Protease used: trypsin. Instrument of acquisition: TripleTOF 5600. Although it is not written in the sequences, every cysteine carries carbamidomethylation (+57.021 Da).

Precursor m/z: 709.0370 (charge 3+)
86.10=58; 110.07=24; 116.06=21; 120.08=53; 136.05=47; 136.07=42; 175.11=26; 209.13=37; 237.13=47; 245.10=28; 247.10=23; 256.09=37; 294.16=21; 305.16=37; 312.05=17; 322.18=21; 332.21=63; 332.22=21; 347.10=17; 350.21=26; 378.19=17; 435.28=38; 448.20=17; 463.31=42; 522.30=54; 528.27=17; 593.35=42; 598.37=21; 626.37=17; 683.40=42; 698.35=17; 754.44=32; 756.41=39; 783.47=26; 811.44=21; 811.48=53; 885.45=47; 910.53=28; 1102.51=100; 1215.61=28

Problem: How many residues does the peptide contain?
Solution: Number of residues: 19.

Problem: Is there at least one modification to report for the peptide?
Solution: No, there is none to report.

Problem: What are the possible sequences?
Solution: HVLIYGAGVIGCEYASIFR
Chance of being right: 0.99

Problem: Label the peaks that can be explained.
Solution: 435.28: y3, 522.30: y4, 593.35: y5, 756.41: y6, 885.45: y7, 1102.51: y9, 1215.61: y10, 463.31: b4, 626.37: b5, 683.40: b6, 754.44: b7, 811.44: b8, 910.53: b9, 305.16: y2-NH3, 110.07: b2-H2O(2+), 332.21: b3-H2O, 783.47: a8, 86.10: Imm-L/I

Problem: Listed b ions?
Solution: b4, b5, b6, b7, b8 and b9.

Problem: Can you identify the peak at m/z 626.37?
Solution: The peak at m/z 626.37 is the ion b5, which here means the first 5 residues (HVLIY), charge 1+.

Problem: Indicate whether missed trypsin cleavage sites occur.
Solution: There are none.

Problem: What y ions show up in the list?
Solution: y3, y4, y5, y6, y7, y9 and y10.